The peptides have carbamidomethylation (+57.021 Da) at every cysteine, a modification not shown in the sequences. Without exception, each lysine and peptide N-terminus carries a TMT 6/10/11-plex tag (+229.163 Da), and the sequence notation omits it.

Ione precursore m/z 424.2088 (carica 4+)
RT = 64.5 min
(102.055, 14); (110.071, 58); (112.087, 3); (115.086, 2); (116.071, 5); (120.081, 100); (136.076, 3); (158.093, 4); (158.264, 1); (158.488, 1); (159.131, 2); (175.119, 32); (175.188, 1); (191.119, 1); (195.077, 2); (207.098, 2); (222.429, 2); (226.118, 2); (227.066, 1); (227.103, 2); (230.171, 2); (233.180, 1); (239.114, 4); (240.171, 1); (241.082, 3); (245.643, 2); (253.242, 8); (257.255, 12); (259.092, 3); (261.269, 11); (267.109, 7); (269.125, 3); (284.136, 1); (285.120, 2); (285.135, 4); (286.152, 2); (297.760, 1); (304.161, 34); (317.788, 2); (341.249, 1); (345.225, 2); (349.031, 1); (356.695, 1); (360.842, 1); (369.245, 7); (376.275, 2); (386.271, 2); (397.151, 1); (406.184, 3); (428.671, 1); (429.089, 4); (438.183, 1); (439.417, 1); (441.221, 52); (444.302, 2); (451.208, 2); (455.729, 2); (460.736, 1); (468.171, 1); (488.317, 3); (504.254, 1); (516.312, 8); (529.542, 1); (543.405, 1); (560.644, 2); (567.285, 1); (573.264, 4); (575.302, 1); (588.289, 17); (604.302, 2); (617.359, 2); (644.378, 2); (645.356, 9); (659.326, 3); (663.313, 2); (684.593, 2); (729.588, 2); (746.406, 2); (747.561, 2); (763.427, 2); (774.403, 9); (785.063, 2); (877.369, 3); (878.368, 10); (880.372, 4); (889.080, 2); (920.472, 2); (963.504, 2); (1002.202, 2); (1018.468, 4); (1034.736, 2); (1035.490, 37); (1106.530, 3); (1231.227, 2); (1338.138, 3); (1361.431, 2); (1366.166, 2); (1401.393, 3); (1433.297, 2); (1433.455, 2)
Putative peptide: RFEEEDAFHER
Assignment confidence: near certain, 99%
Calculated monoisotopic mass: 1692.8059 Da
Matched intensity: 70%
Taxon: Mytilus galloprovincialis
Neutral mass: 1692.806 Da
Stretches of unproven order: F2-E5
Annotated peaks: y1 at 175.119, y2 at 304.161, y3 at 441.221, y4 at 588.289, y5 at 659.326, b1 at 386.271, b5 at 920.472, b5 2+ at 460.736, b6 at 1035.490, b7 at 1106.530, y1-NH3 at 158.093, y2-H2O at 286.152, b2-NH3 at 516.312, b3-NH3 at 645.356, b4-NH3 at 774.403, b6-NH3 at 1018.468, int. HE-CO at 239.114, int. EE-H2O at 241.082, int. EE at 259.092, int. HE at 267.109, int. FH at 285.135, immonium E at 102.055, immonium H at 110.071, immonium R-NH3 at 112.087, immonium F at 120.081, intact tag at 230.171

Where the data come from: Organism(s): Mytilus galloprovincialis. Experimental condition: run type: fraction series; material: gills; mixed conditions: control, solvent control (acetone) and TDCPP 10 µg/L at 7 and 28 days; extract: high pH reversed-phase peptide fraction; fraction: fraction 1. enzyme=trypsin. These spectra were measured on LTQ Orbitrap Elite.